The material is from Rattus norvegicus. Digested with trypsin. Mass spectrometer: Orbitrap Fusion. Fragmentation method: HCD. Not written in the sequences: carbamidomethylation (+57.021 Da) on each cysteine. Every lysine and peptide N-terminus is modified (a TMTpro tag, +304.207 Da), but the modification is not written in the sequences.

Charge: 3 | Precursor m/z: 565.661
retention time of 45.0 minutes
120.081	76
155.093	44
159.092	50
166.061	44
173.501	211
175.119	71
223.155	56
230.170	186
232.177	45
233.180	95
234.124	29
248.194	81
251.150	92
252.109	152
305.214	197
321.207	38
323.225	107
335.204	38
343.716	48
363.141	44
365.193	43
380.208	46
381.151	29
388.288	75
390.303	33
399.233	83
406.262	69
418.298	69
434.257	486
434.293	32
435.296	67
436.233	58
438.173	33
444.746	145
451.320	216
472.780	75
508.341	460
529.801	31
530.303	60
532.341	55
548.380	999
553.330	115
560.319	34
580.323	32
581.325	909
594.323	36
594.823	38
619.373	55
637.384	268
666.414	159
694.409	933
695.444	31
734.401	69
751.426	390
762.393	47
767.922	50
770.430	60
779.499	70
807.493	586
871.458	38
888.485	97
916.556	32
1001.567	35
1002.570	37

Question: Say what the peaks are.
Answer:
m/z 451.320: y1 +K
m/z 508.341: y2 +G
m/z 637.384: y3 +E
m/z 751.426: y4 +N
m/z 888.485: y5 +H
m/z 444.746: y5++
m/z 1001.567: y6 +L
m/z 434.257: b1 +E
m/z 581.325: b2 +F
m/z 694.409: b3 +I
m/z 807.493: b4 +L
m/z 472.780: b5++ +H
m/z 529.801: b6++ +N
m/z 594.323: b7++ +E
m/z 434.293: y1-NH3
m/z 619.373: y3-H2O
m/z 734.401: y4-NH3
m/z 871.458: y5-NH3
m/z 436.233: y5-NH3++
m/z 406.262: a1
m/z 553.330: a2
m/z 666.414: a3
m/z 779.499: a4
m/z 223.155: LH-CO internal
m/z 251.150: LH internal
m/z 252.109: HN internal
m/z 363.141: HNE-H2O internal
m/z 365.193: LHN internal
m/z 381.151: HNE internal
m/z 438.173: HNEG internal
m/z 120.081: immonium F
m/z 305.214: tag ion
m/z 594.823: b7++ isotope
m/z 1002.570: y6 isotope

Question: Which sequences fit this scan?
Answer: EFILHNEGK
Est. probability: 99%